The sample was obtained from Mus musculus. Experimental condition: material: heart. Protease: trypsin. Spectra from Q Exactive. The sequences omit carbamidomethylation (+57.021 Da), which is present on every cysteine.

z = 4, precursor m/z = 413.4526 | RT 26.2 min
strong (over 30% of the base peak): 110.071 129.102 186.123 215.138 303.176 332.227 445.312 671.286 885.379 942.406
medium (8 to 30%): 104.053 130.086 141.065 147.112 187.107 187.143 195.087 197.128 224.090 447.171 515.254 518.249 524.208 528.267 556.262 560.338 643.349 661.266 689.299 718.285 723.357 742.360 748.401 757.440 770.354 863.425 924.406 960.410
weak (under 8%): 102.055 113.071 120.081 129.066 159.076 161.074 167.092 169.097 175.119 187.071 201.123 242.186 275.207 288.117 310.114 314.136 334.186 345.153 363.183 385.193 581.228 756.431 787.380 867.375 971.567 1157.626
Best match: EIHGHDVDGMDLGKK
P(correct): 0.99
PTMs: none; Monoisotopic mass: 1649.7832 Da; Precursor mass error: -1.1 ppm; Explained intensity: 65%; Cleavages seen: 9 of 14; Protein: Myozenin-2 (Myoz2, Q9JJW5); Order taken from the database: E1-D6
Peak assignments: 102.055 a1, 104.053 imm. M, 110.071 imm. H, 129.102 y1-H2O, 130.086 y1-NH3, 147.112 y1, 167.092 internal HG-CO, 186.123 internal GK, 195.087 internal HG, 215.138 a2, 275.207 y2, 310.114 internal GHD, 332.227 y3, 345.153 b6++, 445.312 y4, 447.171 internal HGHD, 556.262 b5-H2O, 560.338 y5, 671.286 b6-H2O, 689.299 b6, 748.401 y7, 770.354 b7-H2O, 863.425 y8, 885.379 b8-H2O, 942.406 b9-H2O, 960.410 b9